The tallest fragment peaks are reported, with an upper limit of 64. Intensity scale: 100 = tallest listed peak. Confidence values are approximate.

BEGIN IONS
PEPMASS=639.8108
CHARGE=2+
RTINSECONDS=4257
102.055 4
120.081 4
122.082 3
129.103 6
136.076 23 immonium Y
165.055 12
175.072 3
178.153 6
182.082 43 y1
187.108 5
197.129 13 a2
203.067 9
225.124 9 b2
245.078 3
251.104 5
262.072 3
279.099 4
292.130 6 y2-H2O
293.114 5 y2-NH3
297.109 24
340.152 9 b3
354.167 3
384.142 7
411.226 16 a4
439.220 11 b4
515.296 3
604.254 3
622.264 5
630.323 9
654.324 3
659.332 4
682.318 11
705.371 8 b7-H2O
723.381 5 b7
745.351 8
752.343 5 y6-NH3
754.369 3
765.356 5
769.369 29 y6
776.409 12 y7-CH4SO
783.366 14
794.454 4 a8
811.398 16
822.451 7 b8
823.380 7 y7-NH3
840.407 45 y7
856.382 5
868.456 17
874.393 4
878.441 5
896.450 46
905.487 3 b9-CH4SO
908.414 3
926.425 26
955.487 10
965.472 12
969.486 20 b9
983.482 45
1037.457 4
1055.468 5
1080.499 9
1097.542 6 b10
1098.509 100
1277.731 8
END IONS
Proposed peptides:
#1 [-17.0265]-QLDVAGRVM[+15.9949]QY (confident, 99%)
Monoisotopic mass: 1277.6074 Da; Mass error: -0.3 ppm; Share of listed intensity explained: 37%; Bond coverage: 8 of 10; Protein: Phosphofurin acidic cluster sorting protein 1 (PACS1, Q6VY07); Residues: 703-713; Stretches of unproven order: Q1-L2, G6-R7

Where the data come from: Biological source: Homo sapiens. Conditions of this sample: strain: HCT116; material: colon cancer cells. Keep in mind that nobody digested this sample with a protease before measuring it. Mass spectrometer: Orbitrap Fusion Lumos.